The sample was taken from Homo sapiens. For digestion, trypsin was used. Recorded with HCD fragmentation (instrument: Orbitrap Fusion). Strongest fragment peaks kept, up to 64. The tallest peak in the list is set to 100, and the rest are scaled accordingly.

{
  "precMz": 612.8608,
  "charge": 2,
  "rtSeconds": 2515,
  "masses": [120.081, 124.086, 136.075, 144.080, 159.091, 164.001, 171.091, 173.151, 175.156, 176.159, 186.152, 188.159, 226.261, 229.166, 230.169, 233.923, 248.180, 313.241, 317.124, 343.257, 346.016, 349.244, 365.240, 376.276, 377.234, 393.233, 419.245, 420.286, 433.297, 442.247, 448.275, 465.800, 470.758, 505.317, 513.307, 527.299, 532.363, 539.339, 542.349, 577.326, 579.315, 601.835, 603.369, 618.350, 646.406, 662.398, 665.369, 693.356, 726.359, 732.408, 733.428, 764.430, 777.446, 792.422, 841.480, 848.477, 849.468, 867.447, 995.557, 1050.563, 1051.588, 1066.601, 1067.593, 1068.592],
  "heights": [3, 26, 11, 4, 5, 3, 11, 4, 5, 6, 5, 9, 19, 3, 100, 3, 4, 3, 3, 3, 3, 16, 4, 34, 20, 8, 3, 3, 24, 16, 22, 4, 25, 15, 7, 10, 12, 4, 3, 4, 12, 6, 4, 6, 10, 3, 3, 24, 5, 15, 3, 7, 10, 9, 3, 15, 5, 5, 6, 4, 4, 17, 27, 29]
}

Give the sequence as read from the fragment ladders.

The neutral mass is 1223.707 Da for the 2+ precursor at m/z 612.8608.

Start at 19.018 (water plus a proton) and follow the y series from the C-terminus:
y1 376.276: +357.258 = K(+229.16)
y2 433.297: +57.021 = G
y3 532.363: +99.066 = V
y4 646.406: +114.043 = N
y5 777.446: +131.040 = M
y6 848.477: +71.031 = A
Delta mass, final y ion to intact peptide (MH+): 376.24 = F with the terminal +229.16

The b series goes from the N-terminus, and its starting value is a proton (1.007):
b1 377.234: +376.227 = F with the terminal +229.16
b2 448.275: +71.041 = A
b3 579.315: +131.040 = M
b4 693.356: +114.041 = N
b5 792.422: +99.066 = V
Step from the last b ion to MH+ less water: 414.28 = possibly G + K(+229.16)

The peptide in the match is [+229.1629]-FAMNVGK[+229.1629], at 1223.710 Da by calculation.

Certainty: 0.99
Annotation:
m/z 120.081: imm F
m/z 230.169: tag ion
m/z 317.124: internal AMN
m/z 349.244: a1
m/z 376.276: y1
m/z 377.234: b1
m/z 433.297: y2
m/z 448.275: b2
m/z 532.363: y3
m/z 579.315: b3
m/z 646.406: y4
m/z 693.356: b4
m/z 764.430: a5
m/z 777.446: y5
m/z 792.422: b5
m/z 848.477: y6